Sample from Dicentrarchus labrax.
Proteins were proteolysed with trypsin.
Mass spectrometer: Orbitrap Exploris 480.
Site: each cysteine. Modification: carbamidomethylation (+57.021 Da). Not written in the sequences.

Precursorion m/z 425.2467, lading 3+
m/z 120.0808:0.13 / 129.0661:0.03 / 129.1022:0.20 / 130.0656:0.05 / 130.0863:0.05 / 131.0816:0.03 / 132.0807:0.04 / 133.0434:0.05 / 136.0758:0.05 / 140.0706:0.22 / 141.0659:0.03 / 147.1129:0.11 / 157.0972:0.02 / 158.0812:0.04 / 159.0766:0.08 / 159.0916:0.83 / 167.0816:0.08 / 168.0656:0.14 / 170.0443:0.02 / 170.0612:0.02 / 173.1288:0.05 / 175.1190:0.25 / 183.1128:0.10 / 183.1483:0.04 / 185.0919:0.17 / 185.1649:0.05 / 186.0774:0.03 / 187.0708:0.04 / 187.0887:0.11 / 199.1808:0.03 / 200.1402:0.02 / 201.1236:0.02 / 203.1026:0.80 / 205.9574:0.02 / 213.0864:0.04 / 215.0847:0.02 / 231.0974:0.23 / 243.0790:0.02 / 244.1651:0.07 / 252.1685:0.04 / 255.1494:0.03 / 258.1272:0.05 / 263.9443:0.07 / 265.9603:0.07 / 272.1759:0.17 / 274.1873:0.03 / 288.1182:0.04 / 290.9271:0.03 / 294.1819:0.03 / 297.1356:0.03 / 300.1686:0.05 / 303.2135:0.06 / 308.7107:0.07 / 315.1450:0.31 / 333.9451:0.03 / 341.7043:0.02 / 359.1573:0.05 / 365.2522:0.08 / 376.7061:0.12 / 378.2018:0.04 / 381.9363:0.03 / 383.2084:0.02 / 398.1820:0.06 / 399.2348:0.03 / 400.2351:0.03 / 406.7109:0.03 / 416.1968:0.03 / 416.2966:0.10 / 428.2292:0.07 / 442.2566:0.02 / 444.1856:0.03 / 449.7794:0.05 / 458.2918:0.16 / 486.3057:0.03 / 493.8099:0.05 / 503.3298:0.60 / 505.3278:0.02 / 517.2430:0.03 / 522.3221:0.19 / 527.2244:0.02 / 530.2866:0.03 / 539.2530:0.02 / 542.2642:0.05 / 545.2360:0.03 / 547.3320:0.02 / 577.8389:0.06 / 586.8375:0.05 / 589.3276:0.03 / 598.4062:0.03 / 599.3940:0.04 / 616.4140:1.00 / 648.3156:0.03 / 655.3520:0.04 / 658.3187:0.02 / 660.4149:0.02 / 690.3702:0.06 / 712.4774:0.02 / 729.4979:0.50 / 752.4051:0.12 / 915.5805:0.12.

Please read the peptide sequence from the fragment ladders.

At charge 3+, a precursor m/z of 425.2467 gives a neutral mass of 1272.718 Da.

y ions read from the C-terminal end; the starting point is water plus a proton (19.018):
y1 175.1190: +156.1012 = R
y2 303.2135: +128.0945 = K
y3 416.2966: +113.0831 = L/I
y4 503.3298: +87.0332 = S
y5 616.4140: +113.0842 = L/I
y6 729.4979: +113.0839 = L/I
y7 915.5805: +186.0826 = W
Taking the last y ion from MH+ leaves 358.15 = an open gap

b series, read from the N-terminus, starting from a proton (1.007):
b2 231.0974: +230.0901 = possibly E + T, or M + V (order not shown)
b3 288.1182: +57.0208 = G
b4 359.1573: +71.0391 = A
b5 545.2360: +186.0787 = W
b6 658.3187: +113.0827 = L/I

Result: {230.0901}GAWLLSLKR, incomplete where a mass is shown. Any L could be I.

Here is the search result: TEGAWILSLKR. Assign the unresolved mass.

230.0901 = TE (calculated 230.090)
The whole peptide comes to 1272.719 Da, against 1272.718 measured.

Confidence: 0.99
Fragment annotation: 129.07: int. GA, 159.08: int. EG-CO, 159.09: imm. W, 173.13: int. LS-CO, 175.12: y1, 183.11: int. LS-H2O, 187.07: int. EG, 200.14: y3-NH3++, 201.12: int. LS, 203.10: a2, 213.09: b2-H2O, 231.10: b2, 252.17: y4++, 272.18: int. WI-CO, 288.12: b3, 300.17: int. WI, 303.21: y2, 308.71: y5++, 315.15: int. GAW, 359.16: b4, 365.25: y6++, 416.30: y3, 428.23: int. GAWI, 444.19: int. EGAW, 449.78: y7-NH3++, 458.29: y7++, 486.31: y4-NH3, 493.81: y8++, 503.33: y4, 517.24: a5, 522.32: y9++, 527.22: b5-H2O, 545.24: b5, 577.84: y10-H2O++, 586.84: y10++, 598.41: y5-H2O, 616.41: y5, 658.32: b6, 712.48: y6-NH3, 729.50: y6, 915.58: y7